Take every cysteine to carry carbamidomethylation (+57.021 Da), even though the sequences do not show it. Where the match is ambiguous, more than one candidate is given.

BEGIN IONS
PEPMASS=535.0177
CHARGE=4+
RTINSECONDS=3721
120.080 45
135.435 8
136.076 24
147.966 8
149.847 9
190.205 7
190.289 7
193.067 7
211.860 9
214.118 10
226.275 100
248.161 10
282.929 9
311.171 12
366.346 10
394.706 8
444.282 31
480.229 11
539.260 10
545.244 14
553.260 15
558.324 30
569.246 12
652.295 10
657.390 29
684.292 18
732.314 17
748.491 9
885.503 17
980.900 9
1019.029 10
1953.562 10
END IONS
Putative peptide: KKVEEDDNFM(+15.99)DLVNPVTK (probable, 90%)
Calculated mass: 2136.0409 Da
Matched intensity: 42%
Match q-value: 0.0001
Taxon: Chlamydomonas reinhardtii
Precursor neutral mass: 2136.042 Da
Order not shown by the fragments: K1-F9, P15-V16, T17-K18
Identified fragments: 120.08 imm. F; 248.16 y2; 311.17 internal VNP; 444.28 y4; 553.26 b9(2+); 558.32 y5; 657.39 y6; 684.29 b11(2+); 732.31 b12-17(2+); 885.50 y8

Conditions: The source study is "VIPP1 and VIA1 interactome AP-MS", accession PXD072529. Species in the dataset: Synechocystis sp. PCC 6803 and Chlamydomonas reinhardtii. The sample: extract: co-immunoprecipitation eluate, in-gel trypsin digest. Protease: trypsin. Fragmentation by HCD.